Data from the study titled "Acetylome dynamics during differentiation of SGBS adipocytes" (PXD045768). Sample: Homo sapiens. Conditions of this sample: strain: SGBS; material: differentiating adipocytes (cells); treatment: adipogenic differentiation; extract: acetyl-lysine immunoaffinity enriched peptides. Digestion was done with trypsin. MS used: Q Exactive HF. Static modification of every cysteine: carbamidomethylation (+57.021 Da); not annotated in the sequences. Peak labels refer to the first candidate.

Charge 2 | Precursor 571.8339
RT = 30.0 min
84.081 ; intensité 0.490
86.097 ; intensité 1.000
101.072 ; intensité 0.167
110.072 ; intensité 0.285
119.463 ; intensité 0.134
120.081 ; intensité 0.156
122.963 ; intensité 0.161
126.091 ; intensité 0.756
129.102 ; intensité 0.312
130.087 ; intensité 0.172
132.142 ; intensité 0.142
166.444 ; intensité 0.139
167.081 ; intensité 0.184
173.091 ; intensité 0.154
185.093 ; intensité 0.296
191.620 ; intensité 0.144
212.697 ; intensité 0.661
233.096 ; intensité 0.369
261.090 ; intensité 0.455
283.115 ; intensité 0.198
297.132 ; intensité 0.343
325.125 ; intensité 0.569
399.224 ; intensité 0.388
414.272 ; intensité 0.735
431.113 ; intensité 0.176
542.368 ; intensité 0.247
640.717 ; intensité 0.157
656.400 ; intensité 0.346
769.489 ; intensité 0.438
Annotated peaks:
84.081	imm K-NH3
86.097	imm L/I
129.102	y1-H2O
130.087	y1-NH3
233.096	a2
261.090	b2
414.272	y4
542.368	y5
656.400	y6
769.489	y7
Peptide matches:
1. EMILNKPGLK [99%]
Error: +0.3 ppm
Explained intensity: 47%
Backbone bonds with an ion: 5 of 9
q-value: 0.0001
Measured neutral mass: 1141.653 Da
Cleavage: one end was not made by the enzyme